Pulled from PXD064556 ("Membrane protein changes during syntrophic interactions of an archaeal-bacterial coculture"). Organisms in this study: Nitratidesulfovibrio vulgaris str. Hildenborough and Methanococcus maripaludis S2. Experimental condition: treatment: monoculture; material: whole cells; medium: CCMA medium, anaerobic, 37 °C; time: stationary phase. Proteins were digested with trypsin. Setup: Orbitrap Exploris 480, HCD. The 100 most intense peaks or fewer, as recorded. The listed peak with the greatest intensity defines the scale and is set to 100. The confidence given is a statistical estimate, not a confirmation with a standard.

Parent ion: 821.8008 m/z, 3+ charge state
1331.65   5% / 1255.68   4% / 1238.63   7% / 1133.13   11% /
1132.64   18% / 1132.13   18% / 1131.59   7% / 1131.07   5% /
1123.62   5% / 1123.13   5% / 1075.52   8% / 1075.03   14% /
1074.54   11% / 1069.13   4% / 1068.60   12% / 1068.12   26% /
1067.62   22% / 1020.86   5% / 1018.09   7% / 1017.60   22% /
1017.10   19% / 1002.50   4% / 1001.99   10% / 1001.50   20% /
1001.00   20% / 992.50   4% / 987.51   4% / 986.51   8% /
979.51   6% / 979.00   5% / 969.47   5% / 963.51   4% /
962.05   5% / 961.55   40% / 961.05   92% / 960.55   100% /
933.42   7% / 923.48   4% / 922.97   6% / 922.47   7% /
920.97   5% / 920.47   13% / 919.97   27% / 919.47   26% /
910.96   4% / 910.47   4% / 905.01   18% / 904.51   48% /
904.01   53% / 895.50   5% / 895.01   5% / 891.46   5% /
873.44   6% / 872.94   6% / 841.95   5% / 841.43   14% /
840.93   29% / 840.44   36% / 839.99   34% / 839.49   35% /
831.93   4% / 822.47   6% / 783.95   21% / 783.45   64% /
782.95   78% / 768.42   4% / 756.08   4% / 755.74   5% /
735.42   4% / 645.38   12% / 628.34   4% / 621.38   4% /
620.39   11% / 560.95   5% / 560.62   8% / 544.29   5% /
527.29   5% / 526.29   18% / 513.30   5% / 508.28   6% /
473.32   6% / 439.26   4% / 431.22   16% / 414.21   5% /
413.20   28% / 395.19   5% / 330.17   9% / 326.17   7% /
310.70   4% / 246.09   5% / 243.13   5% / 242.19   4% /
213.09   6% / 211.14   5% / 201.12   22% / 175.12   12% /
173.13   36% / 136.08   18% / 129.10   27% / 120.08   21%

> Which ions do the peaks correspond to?
a(2) 173.13; y(1) 175.12; b(2) 201.12; internal IP 211.14; internal IE 243.13; internal VPE 326.17; b(3) 330.17; b(4)-H2O 413.20; b(4) 431.22; internal IVPE 439.26; b(5)-H2O 526.29; b(5)-H2O iso1 527.29; y(11)++ 628.34; y(5) 645.38; b(7)-H2O 768.42; y(14)++ 782.95; y(14)++ iso1 783.45; y(14)++ iso2 783.95; y(15)++ 839.49; y(15)++ iso1 839.99; y(16)-H2O++ 895.01; y(16)-NH3++ 895.50; y(16)++ 904.01; y(16)++ iso1 904.51; y(16)++ iso2 905.01; y(17)++ 960.55; y(17)++ iso1 961.05; y(17)++ iso2 961.55; y(17)++ iso3 962.05; y(8)-NH3 969.47; y(8) 986.51; y(8) iso1 987.51; y(18)++ 1017.10; y(18)++ iso1 1017.60; y(18)++ iso2 1018.09; y(19)++ 1067.62; y(19)++ iso1 1068.12; y(20)-H2O++ 1123.13; y(20)-H2O++ iso1 1123.62; y(20)++ 1132.13; y(20)++ iso1 1132.64; y(20)++ iso2 1133.13; y(11) 1255.68

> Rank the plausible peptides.
SIETILEIPIVGIVPEDTNVRR - firm